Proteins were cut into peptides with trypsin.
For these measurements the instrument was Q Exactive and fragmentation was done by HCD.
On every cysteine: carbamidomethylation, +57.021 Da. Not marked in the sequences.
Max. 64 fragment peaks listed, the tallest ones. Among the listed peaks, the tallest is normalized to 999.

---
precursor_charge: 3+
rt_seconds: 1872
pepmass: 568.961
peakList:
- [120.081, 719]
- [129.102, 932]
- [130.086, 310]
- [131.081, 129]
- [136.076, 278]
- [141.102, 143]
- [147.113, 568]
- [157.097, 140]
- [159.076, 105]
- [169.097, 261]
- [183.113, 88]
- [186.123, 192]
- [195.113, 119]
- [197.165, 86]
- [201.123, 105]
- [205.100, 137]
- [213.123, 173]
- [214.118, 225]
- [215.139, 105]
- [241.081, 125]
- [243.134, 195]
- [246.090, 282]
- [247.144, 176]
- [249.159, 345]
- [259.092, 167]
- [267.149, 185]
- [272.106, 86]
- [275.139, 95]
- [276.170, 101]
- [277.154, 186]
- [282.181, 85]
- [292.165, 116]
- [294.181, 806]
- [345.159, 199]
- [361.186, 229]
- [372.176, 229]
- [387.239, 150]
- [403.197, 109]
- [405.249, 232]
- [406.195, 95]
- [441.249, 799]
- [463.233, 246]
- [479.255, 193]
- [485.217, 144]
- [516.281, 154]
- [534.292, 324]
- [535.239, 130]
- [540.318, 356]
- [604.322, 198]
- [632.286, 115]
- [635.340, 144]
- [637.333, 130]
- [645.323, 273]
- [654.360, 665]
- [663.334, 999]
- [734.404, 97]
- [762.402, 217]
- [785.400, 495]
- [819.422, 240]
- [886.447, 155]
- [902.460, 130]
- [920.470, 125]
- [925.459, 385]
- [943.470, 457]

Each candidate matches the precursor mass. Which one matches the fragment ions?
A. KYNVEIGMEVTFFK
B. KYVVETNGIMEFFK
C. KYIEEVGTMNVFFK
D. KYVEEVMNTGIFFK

C, namely KYIEEVGTMNVFFK. Matched b and y ions by option: 4 for A, 4 for B, 15 for C and 5 for D.

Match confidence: 0.99
Ion assignments:
120.08 → imm(F)
129.10 → y1-H2O
130.09 → y1-NH3
131.08 → internal GT-CO
136.08 → imm(Y)
147.11 → y1
157.10 → internal VG
159.08 → internal GT
186.12 → internal NV-CO
214.12 → internal NV
215.14 → internal IE-CO
241.08 → internal EE-H2O
243.13 → internal IE
246.09 → internal MN
247.14 → internal VF
259.09 → internal EE
275.14 → b2-NH3
276.17 → y2-H2O
277.15 → y2-NH3
292.17 → b2
294.18 → y2
345.16 → internal MNV
361.19 → internal NVF
372.18 → internal IEE
387.24 → b3-H2O
405.25 → b3
406.20 → internal YIE
441.25 → y3
463.23 → y8-H2O++
516.28 → b4-H2O
534.29 → b4
535.24 → internal YIEE
540.32 → y4
635.34 → a5
637.33 → y5-NH3
645.32 → b5-H2O
654.36 → y5
663.33 → b5
734.40 → a6
762.40 → b6
785.40 → y6
819.42 → b7
886.45 → y7
902.46 → b8-H2O
920.47 → b8
925.46 → y8-H2O
943.47 → y8